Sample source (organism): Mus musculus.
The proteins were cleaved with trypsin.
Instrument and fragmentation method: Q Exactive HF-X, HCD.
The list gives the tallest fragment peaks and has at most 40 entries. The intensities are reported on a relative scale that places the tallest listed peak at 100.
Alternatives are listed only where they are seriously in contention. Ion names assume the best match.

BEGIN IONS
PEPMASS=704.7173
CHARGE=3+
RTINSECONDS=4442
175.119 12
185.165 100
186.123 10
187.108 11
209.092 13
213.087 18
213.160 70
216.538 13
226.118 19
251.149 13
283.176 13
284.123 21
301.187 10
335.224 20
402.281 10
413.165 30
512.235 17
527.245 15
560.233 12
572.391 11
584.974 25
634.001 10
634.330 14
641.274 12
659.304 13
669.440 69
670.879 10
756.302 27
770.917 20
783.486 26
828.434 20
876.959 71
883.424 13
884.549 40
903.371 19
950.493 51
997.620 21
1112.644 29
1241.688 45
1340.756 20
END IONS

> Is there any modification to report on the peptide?
No modification to report.

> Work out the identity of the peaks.
y1 175.119; y3 402.281; y5 572.391; y6 669.440; y6++ 335.224; y7 783.486; y9 997.620; y10 1112.644; y11 1241.688; y12 1340.756; y12++ 670.879; y14++ 770.917; y15++ 828.434; y16++ 876.959; y16+++ 584.974; y17++ 950.493; y17+++ 634.001; b2 213.160; a2 185.165; int. PD 213.087; int. PDA 284.123; int. PDAE 413.165; int. PDAEV 512.235; int. PDAEVE 641.274; y17+++ isotope 634.330

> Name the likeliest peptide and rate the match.
VIFPDAEVEDITNPGLKVR - 0.99